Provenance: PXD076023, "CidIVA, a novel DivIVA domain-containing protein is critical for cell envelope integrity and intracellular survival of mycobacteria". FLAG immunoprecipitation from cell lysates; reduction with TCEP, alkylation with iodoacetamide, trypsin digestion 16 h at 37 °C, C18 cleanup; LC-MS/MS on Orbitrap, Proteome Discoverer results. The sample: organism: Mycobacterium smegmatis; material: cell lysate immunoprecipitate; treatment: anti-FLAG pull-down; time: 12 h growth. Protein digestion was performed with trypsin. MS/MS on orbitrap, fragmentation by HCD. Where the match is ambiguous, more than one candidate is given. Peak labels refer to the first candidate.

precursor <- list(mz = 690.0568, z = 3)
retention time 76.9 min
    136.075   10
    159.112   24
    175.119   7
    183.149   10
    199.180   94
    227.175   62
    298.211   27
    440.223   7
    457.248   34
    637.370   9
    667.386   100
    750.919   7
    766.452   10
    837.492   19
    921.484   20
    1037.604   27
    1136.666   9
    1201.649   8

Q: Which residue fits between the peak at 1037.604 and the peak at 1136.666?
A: The spacing of 99.062 matches valine (V), whose residue mass is 99.068.

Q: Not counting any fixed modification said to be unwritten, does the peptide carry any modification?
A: No.

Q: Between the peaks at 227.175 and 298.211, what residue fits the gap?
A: With a residue mass of 71.037, alanine (A) matches the gap of 71.036.

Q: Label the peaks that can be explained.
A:
mz,ion
175.12,y1 +R
457.25,y4 +PGQ
667.39,y6 +PL
766.45,y7 +V
837.49,y8 +A
1037.60,y10 +TV
1136.67,y11 +V
637.37,y12^2 +H
921.48,y18^2
227.18,b2 +LL
298.21,b3 +A
440.22,y4-NH3
199.18,a2

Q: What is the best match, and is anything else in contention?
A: LLAAAEPEHVTVAVPLPGQR
Confidence: confident

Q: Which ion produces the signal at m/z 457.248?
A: You are looking at y4 at m/z 457.248, which corresponds to the last 4 residues (PGQR), charge 1+.

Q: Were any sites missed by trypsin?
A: Zero missed sites.

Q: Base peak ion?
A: That's y6 at m/z 667.386, in other words the last 6 residues (PLPGQR), charge 1+.